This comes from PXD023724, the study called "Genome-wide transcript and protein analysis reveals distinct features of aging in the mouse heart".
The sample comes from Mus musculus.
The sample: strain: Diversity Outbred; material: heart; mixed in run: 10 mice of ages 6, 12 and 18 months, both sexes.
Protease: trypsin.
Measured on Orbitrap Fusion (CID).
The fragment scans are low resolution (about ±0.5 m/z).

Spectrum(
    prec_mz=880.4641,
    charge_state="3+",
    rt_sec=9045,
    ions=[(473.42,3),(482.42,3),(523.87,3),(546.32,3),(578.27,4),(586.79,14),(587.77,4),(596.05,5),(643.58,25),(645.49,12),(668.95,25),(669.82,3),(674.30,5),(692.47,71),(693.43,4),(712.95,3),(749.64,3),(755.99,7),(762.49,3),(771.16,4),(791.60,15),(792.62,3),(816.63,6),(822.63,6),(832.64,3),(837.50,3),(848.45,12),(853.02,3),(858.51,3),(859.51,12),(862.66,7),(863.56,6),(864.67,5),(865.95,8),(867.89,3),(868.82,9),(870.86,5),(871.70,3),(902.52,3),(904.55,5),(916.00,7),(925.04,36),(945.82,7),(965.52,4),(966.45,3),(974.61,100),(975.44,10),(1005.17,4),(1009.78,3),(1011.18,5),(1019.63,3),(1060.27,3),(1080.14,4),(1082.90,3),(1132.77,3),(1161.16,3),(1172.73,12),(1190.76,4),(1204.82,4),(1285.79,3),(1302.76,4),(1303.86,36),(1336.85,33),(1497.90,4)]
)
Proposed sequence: [+229.1629]-SLLSGEETGSLPGN[+0.9840]YLVPIYSGR (strong)
Chemical formula: C115[13C]4H188N27[15N]O39 | Error: +0.4 ppm | From protein: Myomesin-1 (Myom1, Q62234) | Taxon: Mus musculus | Order not fixed by the main ion series: S1-E6, E7-S10, P12-Y15, P18-I19, Y20-S21, G22-R23
Assigned peaks: 482.42 -> y4, 643.58 -> b11-H2O^2, 668.95 -> y12^2, 692.47 -> y6, 693.43 -> y6 M+1, 791.60 -> y7, 792.62 -> y7 M+1, 816.63 -> b6, 859.51 -> b15-H2O^2, 868.82 -> b15^2, 925.04 -> b16^2, 974.61 -> b17^2, 1172.73 -> b10-H2O, 1190.76 -> b10, 1204.82 -> b21^2, 1285.79 -> b11-H2O, 1303.86 -> b11, 1336.85 -> y12